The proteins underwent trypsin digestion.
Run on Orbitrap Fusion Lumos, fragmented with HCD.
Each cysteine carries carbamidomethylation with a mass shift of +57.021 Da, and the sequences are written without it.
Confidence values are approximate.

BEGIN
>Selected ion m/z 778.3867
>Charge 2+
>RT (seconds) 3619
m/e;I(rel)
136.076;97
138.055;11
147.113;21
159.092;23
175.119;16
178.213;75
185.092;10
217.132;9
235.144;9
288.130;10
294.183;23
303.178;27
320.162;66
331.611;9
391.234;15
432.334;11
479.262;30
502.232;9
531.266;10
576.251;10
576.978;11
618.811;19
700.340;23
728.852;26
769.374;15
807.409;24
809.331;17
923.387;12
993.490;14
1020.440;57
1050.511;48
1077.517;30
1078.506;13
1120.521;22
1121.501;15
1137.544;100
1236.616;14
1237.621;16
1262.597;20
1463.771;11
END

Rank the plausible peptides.
1. VGYVSGWGRN[Deamidated]ANFK (high, 99%)

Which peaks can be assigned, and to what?
136.076 immonium Y, 147.113 y1, 159.092 immonium W, 294.183 y2, 320.162 b3, 479.262 y4, 618.811 y11^2+, 700.340 y12^2+, 728.852 y13^2+, 769.374 p-H2O^2+, 807.409 y7, 993.490 y8, 1050.511 y9, 1077.517 b10, 1120.521 y10-NH3, 1137.544 y10, 1236.616 y11, 1237.621 y11 M+1, 1262.597 b12

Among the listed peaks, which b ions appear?
b3, b10 and b12.

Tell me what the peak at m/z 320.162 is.
What appears at m/z 320.162 is b3, namely the first 3 residues (VGY), charge 1+.